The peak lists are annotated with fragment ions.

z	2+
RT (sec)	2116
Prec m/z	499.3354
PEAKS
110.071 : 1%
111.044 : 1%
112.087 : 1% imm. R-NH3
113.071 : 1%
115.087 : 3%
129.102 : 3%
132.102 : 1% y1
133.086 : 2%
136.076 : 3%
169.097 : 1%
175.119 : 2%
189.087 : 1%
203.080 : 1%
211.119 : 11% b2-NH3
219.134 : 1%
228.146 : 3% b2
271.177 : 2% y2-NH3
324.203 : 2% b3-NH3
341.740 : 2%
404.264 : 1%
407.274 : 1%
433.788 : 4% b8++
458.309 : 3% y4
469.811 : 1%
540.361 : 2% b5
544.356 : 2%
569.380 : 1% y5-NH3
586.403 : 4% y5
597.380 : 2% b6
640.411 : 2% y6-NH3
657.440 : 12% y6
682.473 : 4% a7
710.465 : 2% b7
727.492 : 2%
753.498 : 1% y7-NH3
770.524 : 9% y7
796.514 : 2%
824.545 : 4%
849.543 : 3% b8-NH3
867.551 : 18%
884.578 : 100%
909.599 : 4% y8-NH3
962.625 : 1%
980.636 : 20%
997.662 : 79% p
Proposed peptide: ARIAKGLRL [near certain, 99%]
Modifications: none
Molecular formula: C44H84N16O10
Theoretical neutral mass: 996.6556 Da
Precursor mass error: +0.6 ppm
Backbone bonds with an ion: 7 of 8
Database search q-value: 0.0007
Protein match: Large ribosomal subunit protein eL29 (RPL29, P47914)
Taxon: Homo sapiens
Neutral mass: 996.656 Da

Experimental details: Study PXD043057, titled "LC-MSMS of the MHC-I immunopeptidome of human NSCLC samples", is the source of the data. Sample origin: Homo sapiens. Sample conditions: material: lung tumor tissue; clinical group: non-small cell lung carcinoma; extract: MHC class I immunoprecipitation (W6/32), eluted peptides. The workflow contained no protease digestion step. The instrument used was orbitrap.